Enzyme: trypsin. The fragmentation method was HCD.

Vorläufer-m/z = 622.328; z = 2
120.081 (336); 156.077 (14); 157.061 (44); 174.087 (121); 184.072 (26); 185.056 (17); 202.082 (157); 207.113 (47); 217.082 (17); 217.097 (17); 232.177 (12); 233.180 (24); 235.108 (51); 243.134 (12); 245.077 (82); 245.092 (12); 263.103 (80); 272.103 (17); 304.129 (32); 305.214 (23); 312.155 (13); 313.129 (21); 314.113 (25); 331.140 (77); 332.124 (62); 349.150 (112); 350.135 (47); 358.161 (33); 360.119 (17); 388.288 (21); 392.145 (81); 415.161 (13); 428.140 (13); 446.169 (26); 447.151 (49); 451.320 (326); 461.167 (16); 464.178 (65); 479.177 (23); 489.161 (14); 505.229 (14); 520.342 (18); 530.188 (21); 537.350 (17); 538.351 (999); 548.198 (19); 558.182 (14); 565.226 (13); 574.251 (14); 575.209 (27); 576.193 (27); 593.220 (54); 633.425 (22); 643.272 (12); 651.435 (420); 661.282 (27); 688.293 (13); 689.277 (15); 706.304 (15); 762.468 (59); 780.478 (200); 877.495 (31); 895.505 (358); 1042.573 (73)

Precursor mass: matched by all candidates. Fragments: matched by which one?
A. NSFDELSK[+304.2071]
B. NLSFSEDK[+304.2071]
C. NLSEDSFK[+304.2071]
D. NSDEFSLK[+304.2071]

Option: A; peptide: NSFDELSK[+304.2071]. b and y ions with a match: 11 for A, 1 for B, 1 for C and 5 for D.

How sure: 99%
Assignments:
y2	538.351
y3	651.435
y5	895.505
imm(F)	120.081
y1	451.320
y4	780.478
b2	202.082
a2	174.087
b3	349.150
DE internal	245.077
FDE internal	392.145
FD internal	263.103
b3-H2O	331.140
y6	1042.573
b4	464.178
b3-NH3	332.124
y4-H2O	762.468
b5	593.220
SF internal	235.108
b4-NH3	447.151
SF-CO internal	207.113
SFD internal	350.135
DEL internal	358.161
y5-H2O	877.495
b5-H2O	575.209
b5-NH3	576.193
b2-H2O	184.072
b4-H2O	446.169
SFDE internal	479.177
tag ion	305.214
y3-H2O	633.425
y2-H2O	520.342
b2-NH3	185.056
DE-CO internal	217.082
SF-H2O internal	217.097
b6	706.304
b6-NH3	689.277
FDEL internal	505.229
b6-H2O	688.293
a5	565.226
EL internal	243.134